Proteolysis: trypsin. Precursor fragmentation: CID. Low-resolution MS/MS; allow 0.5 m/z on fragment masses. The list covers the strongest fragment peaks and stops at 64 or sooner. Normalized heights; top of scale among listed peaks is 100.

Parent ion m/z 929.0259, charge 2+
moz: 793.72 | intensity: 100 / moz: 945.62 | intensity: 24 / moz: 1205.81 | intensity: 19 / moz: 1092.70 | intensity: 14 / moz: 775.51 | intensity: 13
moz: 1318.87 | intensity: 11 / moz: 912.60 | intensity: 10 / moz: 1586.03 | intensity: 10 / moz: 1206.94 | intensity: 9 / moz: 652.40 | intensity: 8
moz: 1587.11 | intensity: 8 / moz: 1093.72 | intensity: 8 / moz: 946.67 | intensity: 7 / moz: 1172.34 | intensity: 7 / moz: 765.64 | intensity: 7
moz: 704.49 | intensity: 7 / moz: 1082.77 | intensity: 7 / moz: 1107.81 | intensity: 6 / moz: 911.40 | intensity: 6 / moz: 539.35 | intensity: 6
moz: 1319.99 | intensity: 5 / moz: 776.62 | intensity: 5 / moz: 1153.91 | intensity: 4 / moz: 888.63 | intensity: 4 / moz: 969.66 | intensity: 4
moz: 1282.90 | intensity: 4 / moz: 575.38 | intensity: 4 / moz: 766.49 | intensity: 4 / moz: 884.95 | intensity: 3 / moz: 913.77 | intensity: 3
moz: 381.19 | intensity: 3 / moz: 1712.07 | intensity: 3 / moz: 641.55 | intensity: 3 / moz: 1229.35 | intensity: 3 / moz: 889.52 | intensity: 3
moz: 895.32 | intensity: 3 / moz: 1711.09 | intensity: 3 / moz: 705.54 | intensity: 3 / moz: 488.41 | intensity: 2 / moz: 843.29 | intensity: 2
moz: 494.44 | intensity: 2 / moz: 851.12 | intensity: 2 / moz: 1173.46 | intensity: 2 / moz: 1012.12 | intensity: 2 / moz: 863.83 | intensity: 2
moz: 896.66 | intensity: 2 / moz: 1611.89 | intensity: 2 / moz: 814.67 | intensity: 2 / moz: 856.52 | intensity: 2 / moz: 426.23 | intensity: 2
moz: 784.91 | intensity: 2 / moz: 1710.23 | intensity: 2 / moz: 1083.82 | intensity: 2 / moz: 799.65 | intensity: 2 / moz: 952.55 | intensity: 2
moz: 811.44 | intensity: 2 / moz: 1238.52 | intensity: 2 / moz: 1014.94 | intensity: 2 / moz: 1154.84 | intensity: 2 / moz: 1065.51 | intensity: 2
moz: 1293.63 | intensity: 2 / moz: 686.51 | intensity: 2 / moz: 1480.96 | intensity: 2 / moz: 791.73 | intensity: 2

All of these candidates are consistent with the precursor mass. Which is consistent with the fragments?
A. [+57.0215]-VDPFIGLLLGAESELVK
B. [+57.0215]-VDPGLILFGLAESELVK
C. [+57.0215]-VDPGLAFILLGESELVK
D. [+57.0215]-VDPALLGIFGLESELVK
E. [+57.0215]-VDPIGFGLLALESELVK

Choice B ([+57.0215]-VDPGLILFGLAESELVK). Ion matches (b and y): 16 for A, 23 for B, 14 for C, 11 for D and 16 for E.

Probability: 0.85
Peak assignments: 488.41 -> y4; 575.38 -> y5; 704.49 -> y6; 775.51 -> y7; 888.63 -> y8; 945.62 -> y9; 1092.70 -> y10; 1205.81 -> y11; 1318.87 -> y12; 1586.03 -> y15; 793.72 -> y15++; 851.12 -> y16++; 539.35 -> b5; 652.40 -> b6; 765.64 -> b7; 912.60 -> b8; 969.66 -> b9; 1082.77 -> b10; 1153.91 -> b11; 1282.90 -> b12; 1711.09 -> b16; 705.54 -> y6 isotope; 766.49 -> b7 isotope; 776.62 -> y7 isotope; 889.52 -> y8 isotope; 913.77 -> b8 isotope; 946.67 -> y9 isotope; 1083.82 -> b10 isotope; 1093.72 -> y10 isotope; 1154.84 -> b11 isotope; 1206.94 -> y11 isotope; 1319.99 -> y12 isotope; 1587.11 -> y15 isotope; 1712.07 -> b16 isotope